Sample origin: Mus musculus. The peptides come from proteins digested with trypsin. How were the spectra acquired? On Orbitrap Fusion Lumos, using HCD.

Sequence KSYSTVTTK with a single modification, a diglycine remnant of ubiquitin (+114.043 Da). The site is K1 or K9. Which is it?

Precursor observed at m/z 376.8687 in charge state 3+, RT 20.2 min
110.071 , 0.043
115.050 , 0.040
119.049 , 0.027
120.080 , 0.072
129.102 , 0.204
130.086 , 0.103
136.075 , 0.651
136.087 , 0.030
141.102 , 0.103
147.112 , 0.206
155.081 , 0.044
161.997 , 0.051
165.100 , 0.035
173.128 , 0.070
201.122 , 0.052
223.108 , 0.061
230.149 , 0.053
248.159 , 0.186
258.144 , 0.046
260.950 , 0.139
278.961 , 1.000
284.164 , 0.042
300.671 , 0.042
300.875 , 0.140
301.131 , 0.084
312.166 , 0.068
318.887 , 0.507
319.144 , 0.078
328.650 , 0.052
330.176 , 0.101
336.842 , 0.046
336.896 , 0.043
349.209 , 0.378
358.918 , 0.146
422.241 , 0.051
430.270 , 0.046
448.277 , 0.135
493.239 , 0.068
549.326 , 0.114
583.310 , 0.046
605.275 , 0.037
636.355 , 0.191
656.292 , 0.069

For y1 at 147.112, y3 at 349.209 and y6 at 636.355, K1 gives a match and placement on K9 gives none. K[+114.0429]SYSTVTTK, with K1 as the site.

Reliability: 0.99
What each peak is: 129.102: y1-18; 130.086: y1-17; 136.075: imm. Y; 147.112: y1; 173.128: int TV-28; 201.122: int TV; 230.149: y2-18; 248.159: y2; 312.166: b2-18; 330.176: b2; 349.209: y3; 430.270: y4-18; 448.277: y4; 493.239: b3; 549.326: y5; 636.355: y6